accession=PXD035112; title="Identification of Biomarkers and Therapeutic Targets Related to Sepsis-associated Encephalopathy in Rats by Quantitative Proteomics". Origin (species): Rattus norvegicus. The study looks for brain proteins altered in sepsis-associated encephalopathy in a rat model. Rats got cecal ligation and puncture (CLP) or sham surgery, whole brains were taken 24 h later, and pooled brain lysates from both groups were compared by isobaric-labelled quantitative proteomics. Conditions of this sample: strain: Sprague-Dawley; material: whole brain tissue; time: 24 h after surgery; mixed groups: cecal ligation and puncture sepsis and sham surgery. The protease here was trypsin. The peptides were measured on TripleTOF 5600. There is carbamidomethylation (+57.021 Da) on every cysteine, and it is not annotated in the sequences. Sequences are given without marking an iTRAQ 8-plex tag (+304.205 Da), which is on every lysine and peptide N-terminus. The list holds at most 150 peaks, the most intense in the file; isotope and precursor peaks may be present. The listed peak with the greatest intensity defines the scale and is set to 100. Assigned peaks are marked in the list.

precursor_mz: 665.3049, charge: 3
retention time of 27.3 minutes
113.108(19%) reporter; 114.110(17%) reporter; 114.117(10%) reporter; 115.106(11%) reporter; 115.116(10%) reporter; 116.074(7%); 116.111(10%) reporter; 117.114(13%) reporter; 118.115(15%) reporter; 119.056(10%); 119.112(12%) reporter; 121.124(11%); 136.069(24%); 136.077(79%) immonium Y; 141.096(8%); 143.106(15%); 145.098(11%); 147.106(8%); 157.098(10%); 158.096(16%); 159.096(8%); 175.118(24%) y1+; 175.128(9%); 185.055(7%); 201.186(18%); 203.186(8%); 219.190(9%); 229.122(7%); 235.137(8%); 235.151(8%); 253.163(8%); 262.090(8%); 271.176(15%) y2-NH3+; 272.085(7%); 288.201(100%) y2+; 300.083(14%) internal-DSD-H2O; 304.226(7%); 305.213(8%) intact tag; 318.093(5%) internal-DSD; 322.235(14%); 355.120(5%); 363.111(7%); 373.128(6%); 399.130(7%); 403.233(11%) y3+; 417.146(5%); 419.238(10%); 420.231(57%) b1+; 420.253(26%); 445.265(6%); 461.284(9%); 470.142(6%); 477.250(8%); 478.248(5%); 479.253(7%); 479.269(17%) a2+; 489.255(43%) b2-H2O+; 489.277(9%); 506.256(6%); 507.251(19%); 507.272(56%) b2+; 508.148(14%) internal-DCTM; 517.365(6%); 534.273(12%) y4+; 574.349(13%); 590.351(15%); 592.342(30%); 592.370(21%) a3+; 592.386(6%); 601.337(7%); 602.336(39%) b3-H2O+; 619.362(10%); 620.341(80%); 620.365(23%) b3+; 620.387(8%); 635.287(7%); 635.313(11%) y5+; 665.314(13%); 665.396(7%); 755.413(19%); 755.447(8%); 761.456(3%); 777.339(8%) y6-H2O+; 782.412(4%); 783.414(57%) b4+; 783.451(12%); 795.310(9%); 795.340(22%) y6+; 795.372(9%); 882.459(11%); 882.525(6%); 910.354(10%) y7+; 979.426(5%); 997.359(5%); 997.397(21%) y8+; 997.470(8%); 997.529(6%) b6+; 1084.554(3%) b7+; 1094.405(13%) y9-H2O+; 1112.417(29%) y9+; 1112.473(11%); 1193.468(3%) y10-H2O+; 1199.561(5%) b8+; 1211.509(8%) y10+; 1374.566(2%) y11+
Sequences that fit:
  DSLYVDSDCTMDIR, very high
Mods: only the fixed ones; Calculated mass: 1992.9075 Da; Source protein: Profilin-2 (Pfn2, Q9EPC6); Species: Rattus norvegicus